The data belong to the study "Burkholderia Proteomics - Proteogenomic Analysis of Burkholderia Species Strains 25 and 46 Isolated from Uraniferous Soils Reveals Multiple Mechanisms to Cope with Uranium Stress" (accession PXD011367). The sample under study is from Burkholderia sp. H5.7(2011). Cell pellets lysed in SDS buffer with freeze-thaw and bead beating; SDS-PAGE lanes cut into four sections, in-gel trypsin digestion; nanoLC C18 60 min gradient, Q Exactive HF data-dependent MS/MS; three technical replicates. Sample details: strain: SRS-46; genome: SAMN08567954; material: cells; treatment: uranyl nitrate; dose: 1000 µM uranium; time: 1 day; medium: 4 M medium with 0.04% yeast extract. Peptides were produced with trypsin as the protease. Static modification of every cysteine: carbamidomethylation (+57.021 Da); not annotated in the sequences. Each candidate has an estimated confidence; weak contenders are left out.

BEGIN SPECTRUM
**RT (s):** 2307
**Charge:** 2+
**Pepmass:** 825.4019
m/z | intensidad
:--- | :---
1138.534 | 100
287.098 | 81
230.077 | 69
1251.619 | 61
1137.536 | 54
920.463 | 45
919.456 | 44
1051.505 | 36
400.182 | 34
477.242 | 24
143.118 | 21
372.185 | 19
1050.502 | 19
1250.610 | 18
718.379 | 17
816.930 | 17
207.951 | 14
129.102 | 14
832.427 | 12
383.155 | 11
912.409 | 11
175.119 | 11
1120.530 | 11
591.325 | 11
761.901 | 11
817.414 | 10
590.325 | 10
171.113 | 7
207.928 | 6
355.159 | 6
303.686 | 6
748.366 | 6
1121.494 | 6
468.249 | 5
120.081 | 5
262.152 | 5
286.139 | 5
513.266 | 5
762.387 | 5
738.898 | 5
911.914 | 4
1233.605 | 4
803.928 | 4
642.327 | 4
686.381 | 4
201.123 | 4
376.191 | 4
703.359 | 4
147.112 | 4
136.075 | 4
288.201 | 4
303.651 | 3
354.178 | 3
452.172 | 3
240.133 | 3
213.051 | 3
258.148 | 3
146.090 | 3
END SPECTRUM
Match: NDGLLSMSNGAITNSR, probability 99%
Error: +3.2 ppm; Bonds covered: 13 of 15; Precursor neutral mass: 1648.789 Da; Residues whose order the peaks leave open: N1-D2, G10-A11
Fragment ions: {"175.119": "y1", "262.152": "y2", "376.191": "y3", "477.242": "y4", "590.325": "y5", "718.379": "y7", "832.427": "y8", "919.456": "y9", "1050.502": "y10", "1137.536": "y11", "1250.610": "y12", "230.077": "b2", "287.098": "b3", "400.182": "b4", "513.266": "b5", "213.051": "b2-NH3", "383.155": "b4-NH3", "372.185": "a4", "143.118": "int. GL-CO", "171.113": "int. GL", "201.123": "int. LS", "286.139": "int. DGL", "920.463": "y9+i"}